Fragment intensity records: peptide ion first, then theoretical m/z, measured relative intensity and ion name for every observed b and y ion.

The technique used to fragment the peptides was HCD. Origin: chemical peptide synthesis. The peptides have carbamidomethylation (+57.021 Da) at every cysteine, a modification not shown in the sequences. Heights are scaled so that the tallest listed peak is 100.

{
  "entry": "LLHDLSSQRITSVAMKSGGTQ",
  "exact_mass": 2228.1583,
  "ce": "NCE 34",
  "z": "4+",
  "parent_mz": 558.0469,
  "mz_array": [147.076,227.175,240.134,248.124,364.234,449.199,479.261,525.788,577.294,582.330,592.345,632.854,642.347,668.356,676.370,679.377,708.334,725.904,732.385,761.423,779.372,826.943,1521.838],
  "intensity_array": [100,8,10,9,37,3,20,13,22,14,13,17,3,15,41,7,20,13,7,32,18,5,3],
  "assignment": ["y1","b2","b4^2+","y2","b3","y5","b4","b9^2+","y6","b10^2+","b5","b11^2+","b18^3+","y13^2+","b12^2+","b6","y7","b13^2+","y14^2+","b14^2+","y8","b15^2+","b14"]
}

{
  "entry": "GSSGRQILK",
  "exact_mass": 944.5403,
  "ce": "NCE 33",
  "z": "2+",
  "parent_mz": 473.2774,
  "mz_array": [145.061,147.113,260.197,287.141,343.683,357.735,373.281,400.225,401.251,444.767,445.215,573.274,657.441,686.358,714.462,799.442,801.494],
  "intensity_array": [13,85,32,6,6,2,3,2,13,14,14,62,2,100,10,67,26],
  "assignment": ["b2","y1","y2","b6^2+","b7^2+","y6^2+","y3","b8^2+","y7^2+","y8^2+","b5","b6","y5","b7","y6","b8","y7"]
}

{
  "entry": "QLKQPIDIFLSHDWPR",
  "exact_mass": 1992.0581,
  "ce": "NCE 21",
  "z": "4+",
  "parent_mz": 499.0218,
  "mz_array": [272.172,298.182,354.724,355.672,390.873,399.188,412.237,455.730,458.251,468.779,498.303,499.261,529.264,573.278,584.646,585.806,595.356,622.340,643.320,699.862,710.337,748.388,797.369],
  "intensity_array": [1,7,7,1,2,3,2,6,3,1,5,56,24,3,7,13,1,2,100,3,1,3,3],
  "assignment": ["y2","b5^2+","b6^2+","y5^2+","y9^3+","y6^2+","b7^2+","y7^2+","y3","b8^2+","b4","y12^3+","y8^2+","y4","y14^3+","y9^2+","b5","y15^3+","y10^2+","y11^2+","y5","y12^2+","y6"]
}

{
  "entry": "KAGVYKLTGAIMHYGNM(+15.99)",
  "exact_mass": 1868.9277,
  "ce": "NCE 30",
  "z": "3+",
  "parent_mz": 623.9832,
  "mz_array": [166.053,200.139,257.161,280.096,337.118,356.229,380.739,431.263,459.774,495.293,500.181,519.293,551.835,617.355,637.240,647.388,676.328,685.884,757.860,760.472,767.416,768.280,795.927,835.905,852.948,871.424,881.364,952.402,989.578,1009.423,1102.662,1110.471,1223.555,1233.702],
  "intensity_array": [100,19,3,25,17,22,19,19,3,11,36,33,11,8,28,39,11,31,11,17,11,33,11,28,28,39,22,11,6,33,3,31,8,8],
  "assignment": ["y1","b2","b3","y2","y3","b4","b7^2+","b8^2+","b9^2+","b10^2+","y4","b5","b11^2+","b12^2+","y5","b6","y12^2+","b13^2+","y13^2+","b7","b14^2+","y6","b15^2+","y15^2+","b16^2+","y16^2+","y7","y8","b10","y9","b11","y10","y11","b12"]
}

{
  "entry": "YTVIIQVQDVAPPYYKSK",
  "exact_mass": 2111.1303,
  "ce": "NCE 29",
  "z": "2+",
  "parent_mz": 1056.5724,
  "mz_array": [147.113,234.145,265.118,362.240,364.187,477.271,525.303,590.355,718.413,761.899,785.419,817.482,818.441,874.983,882.472,924.517,953.509,1052.578,1060.567,1167.604,1295.663,1394.731,1522.790,1635.874,1748.958],
  "intensity_array": [4,6,7,8,19,28,10,9,11,4,6,8,6,9,100,6,24,14,5,17,31,29,24,17,5],
  "assignment": ["y1","y2","b2","y3","b3","b4","y4","b5","b6","y13^2+","y6","b7","y14^2+","y15^2+","y7","y16^2+","y8","y9","b9","y10","y11","y12","y13","y14","y15"]
}

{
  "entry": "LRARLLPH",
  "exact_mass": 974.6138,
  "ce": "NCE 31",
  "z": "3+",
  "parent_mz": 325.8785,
  "mz_array": [156.077,249.169,253.130,270.192,305.711,341.230,353.722,362.253,366.214,410.779,497.331,610.415,723.499],
  "intensity_array": [100,94,28,6,38,4,8,63,2,44,4,4,3],
  "assignment": ["y1","b4^2+","y2","b2","b5^2+","b3","y6^2+","b6^2+","y3","b7^2+","b4","b5","b6"]
}

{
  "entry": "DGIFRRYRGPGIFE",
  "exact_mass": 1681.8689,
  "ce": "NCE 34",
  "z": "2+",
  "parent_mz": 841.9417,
  "mz_array": [148.060,173.056,286.140,295.129,532.791,547.791,561.302,562.287,589.309,619.309,625.841,638.339,745.410,768.415,775.410,784.428,938.473,1064.575,1094.574],
  "intensity_array": [8,1,4,10,5,1,3,3,4,6,3,3,5,24,7,100,7,2,4],
  "assignment": ["y1","b2","b3","y2","b8^2+","y9^2+","b9^2+","y5","b5","y6","y10^2+","b11^2+","b6","b13^2+","y7","y13^2+","y8","b8","y9"]
}

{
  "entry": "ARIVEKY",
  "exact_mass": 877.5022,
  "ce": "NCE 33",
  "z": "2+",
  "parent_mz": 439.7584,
  "mz_array": [182.081,228.146,310.176,341.230,349.221,439.219,440.298,569.341,697.436],
  "intensity_array": [33,14,11,12,1,2,36,100,43],
  "assignment": ["y1","b2","y2","b3","b6^2+","y3","b4","b5","b6"]
}

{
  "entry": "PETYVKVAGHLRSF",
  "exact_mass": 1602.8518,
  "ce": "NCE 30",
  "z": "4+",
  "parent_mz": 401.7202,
  "mz_array": [166.086,227.103,253.118,261.655,296.168,328.150,330.185,338.866,358.696,359.692,361.526,371.889,394.214,409.219,426.244,443.748,444.745,459.926,480.265,491.214,502.940,507.796,522.303,541.785,557.330,590.282,638.862,659.362,689.385,716.384,718.377,787.421,886.489,888.483,1014.584],
  "intensity_array": [32,53,6,1,1,79,59,5,46,3,5,4,89,46,16,76,8,20,2,38,4,88,100,2,32,12,16,14,4,44,4,64,29,2,4],
  "assignment": ["y1","b2","y2","y4^2+","y8^3+","b3","y5^2+","y9^3+","y6^2+","b6^2+","b10^3+","y10^3+","y7^2+","y3","y11^3+","y8^2+","b8^2+","y12^3+","b13^3+","b4","y13^3+","y9^2+","y4","b10^2+","y10^2+","b5","y11^2+","y5","y12^2+","y6","b6","y7","y8","b8","y9"]
}